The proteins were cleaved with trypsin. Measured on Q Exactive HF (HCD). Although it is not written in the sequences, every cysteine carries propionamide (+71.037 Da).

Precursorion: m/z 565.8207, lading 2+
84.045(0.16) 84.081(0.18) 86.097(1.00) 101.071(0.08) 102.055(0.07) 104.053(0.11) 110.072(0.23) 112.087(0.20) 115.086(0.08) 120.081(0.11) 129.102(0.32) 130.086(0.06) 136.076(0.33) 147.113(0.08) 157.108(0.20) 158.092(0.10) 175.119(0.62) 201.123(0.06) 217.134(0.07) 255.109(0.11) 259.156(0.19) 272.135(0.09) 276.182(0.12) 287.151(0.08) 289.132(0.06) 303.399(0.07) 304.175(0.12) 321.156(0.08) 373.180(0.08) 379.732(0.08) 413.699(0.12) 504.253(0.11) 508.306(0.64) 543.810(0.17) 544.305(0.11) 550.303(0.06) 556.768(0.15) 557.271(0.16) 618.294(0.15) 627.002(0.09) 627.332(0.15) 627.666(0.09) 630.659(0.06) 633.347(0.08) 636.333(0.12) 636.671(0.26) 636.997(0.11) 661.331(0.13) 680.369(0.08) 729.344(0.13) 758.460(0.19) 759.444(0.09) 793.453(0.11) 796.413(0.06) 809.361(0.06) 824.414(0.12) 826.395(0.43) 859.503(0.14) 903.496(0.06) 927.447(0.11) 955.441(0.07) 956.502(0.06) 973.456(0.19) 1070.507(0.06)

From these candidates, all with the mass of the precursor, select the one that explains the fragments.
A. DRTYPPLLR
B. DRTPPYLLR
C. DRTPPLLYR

It is C, DRTPPLLYR. The b and y ion matches total 8 for A, 8 for B and 10 for C.

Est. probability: 0.99
Assignments:
- 175.12: y1
- 758.46: y6
- 379.73: y6++
- 859.50: y7
- 508.31: y8++
- 272.14: b2
- 373.18: b3
- 680.37: b6
- 793.45: b7
- 956.50: b8
- 157.11: y1-H2O
- 158.09: y1-NH3
- 321.16: y2-NH3
- 255.11: b2-NH3
- 86.10: immonium L/I
- 112.09: immonium R-NH3
- 136.08: immonium Y